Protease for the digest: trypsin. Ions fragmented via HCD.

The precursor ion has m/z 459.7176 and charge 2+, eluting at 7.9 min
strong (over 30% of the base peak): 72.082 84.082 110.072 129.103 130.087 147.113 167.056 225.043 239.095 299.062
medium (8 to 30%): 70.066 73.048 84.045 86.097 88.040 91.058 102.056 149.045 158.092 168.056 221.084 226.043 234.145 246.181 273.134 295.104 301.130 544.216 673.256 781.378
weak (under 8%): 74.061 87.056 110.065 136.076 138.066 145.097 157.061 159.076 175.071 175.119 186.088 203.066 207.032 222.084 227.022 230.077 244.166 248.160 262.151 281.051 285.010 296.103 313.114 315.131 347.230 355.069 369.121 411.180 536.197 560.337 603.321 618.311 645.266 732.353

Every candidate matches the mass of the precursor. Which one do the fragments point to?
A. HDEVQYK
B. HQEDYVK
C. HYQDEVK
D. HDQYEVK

C = HYQDEVK.

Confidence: 90%
Labelled peaks: imm(H) = 110.072 | y1 = 147.113 | y1-H2O = 129.103 | imm(V) = 72.082 | imm(K-NH3) = 84.082 | y1-NH3 = 130.087 | b2 = 301.130 | y2 = 246.181 | b5 = 673.256 | a2 = 273.134 | imm(E) = 102.056 | y6 = 781.378 | imm(D) = 88.040 | b4 = 544.216 | imm(E-H2O) = 84.045 | imm(Y) = 136.076 | b3-H2O = 411.180 | a5 = 645.266 | y5 = 618.311 | internal YQDE = 536.197